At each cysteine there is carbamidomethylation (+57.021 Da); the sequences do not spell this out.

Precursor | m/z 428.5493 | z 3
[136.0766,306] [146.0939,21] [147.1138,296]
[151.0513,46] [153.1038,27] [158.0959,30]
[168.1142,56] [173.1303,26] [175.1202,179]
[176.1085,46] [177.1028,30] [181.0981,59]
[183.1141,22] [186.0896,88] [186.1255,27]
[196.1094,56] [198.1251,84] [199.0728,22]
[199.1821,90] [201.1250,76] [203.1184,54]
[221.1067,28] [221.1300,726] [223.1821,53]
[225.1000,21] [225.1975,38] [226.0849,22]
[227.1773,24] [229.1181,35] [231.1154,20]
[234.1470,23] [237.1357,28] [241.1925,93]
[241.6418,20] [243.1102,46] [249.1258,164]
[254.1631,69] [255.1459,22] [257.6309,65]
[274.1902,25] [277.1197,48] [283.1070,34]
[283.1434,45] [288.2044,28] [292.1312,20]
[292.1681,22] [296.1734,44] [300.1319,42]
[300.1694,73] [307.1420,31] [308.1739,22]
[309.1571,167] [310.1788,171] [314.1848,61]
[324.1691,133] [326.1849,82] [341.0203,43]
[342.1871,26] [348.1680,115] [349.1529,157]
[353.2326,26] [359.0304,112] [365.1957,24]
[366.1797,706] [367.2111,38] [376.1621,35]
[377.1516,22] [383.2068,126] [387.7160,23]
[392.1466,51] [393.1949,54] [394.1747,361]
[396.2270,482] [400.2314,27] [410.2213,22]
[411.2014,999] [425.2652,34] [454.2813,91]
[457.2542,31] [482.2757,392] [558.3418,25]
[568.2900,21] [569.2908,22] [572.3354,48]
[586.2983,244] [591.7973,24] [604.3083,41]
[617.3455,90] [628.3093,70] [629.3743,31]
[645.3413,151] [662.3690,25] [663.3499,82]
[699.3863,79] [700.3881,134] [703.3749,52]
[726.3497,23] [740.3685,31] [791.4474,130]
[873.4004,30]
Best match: TFEDPRVEYK [very high]
Bonds covered: 5 of 9 | Protein: UDP-galactose 4-epimerase (692916, Q2F5U7) | Residues: 59-68 | Species: Bombyx mori | Neutral mass: 1282.626 Da
Annotation: 221.13 is a2, 396.23 is y6++, 482.28 is PRVE internal, 136.08 is immonium Y, 147.11 is y1, 310.18 is y2, 249.13 is b2, 645.34 is PRVEY internal, 791.45 is y6, 392.15 is FED internal, 353.23 is PRV internal, 591.80 is y9++, 387.72 is y6-NH3++, 292.17 is y2-H2O, 231.12 is b2-H2O

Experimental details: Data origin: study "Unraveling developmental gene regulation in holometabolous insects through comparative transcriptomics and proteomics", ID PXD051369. The sample originates from Bombyx mori. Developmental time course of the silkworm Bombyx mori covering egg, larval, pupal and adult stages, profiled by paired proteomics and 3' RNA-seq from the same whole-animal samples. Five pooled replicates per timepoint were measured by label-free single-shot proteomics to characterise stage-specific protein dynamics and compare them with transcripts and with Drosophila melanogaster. Sample details: material: whole animal; time: egg, freshly laid (white); stage: egg. Cleaved with trypsin. Run on Orbitrap Exploris 480, fragmented with HCD.